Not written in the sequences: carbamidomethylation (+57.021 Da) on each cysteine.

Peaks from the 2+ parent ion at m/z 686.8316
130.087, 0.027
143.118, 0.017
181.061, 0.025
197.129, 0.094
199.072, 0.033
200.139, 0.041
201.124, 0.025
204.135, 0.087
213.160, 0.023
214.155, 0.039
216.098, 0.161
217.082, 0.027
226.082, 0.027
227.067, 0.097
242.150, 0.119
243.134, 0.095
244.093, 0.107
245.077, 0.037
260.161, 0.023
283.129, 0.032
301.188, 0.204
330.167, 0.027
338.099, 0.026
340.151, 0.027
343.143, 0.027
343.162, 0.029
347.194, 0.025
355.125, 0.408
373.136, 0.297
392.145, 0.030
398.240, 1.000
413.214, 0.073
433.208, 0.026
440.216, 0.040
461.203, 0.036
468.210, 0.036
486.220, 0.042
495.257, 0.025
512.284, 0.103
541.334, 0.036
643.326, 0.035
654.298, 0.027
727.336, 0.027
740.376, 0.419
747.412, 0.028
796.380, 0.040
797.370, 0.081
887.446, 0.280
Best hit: unknown
Precursor neutral mass: 1371.649 Da

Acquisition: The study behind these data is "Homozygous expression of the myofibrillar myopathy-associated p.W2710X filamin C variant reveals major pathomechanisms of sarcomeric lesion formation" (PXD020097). Material from Mus musculus was analysed. Conditions of this sample: material: soleus muscle fiber sarcoplasm, laser-microdissected; extract: tryptic digest. Proteolytic enzyme: trypsin. The data come from Q Exactive.